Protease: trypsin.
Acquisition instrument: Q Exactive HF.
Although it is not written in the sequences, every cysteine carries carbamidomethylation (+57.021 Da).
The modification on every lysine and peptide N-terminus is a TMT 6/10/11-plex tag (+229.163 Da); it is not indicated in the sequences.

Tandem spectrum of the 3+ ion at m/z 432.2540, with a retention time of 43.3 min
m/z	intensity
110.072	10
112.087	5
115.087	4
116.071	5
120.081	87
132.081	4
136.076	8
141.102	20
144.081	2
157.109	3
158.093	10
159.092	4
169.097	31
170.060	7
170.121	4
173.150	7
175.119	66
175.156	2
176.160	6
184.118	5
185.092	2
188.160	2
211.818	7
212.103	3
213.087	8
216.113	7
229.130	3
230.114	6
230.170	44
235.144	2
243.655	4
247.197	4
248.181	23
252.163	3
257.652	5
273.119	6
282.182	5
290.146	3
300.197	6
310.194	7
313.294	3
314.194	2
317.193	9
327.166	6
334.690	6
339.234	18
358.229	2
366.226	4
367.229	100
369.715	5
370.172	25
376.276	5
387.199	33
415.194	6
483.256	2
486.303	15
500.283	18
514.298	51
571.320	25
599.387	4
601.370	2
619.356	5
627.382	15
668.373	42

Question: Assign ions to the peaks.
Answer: 175.12 y1, 290.15 y2, 387.20 y3, 500.28 y4, 571.32 y5, 668.37 y6, 334.69 y6 2+, 367.23 b1, 184.12 b1 2+, 514.30 b2, 257.65 b2 2+, 627.38 b3, 314.19 b3 2+, 157.11 y1-H2O, 158.09 y1-NH3, 273.12 y2-NH3, 370.17 y3-NH3, 483.26 y4-NH3, 339.23 a1, 486.30 a2, 599.39 a3, 141.10 int. PA-CO, 169.10 int. PA, 185.09 int. PD-CO, 213.09 int. PD, 282.18 int. LPA, 110.07 H immonium, 112.09 R-NH3 immonium, 120.08 F immonium, 230.17 cleaved tag

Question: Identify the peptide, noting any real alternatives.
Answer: HFLPALPDR (near certain)

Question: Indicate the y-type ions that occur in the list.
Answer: y1, y2, y3, y4, y5 and y6.

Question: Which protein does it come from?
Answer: Anhydro-N-acetylmuramic acid kinase (anmK, Q31P96), residues 292 to 300 (not unique: other genes encoding it, 1).

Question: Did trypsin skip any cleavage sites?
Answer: None were missed.

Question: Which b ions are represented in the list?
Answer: b1, b2 and b3.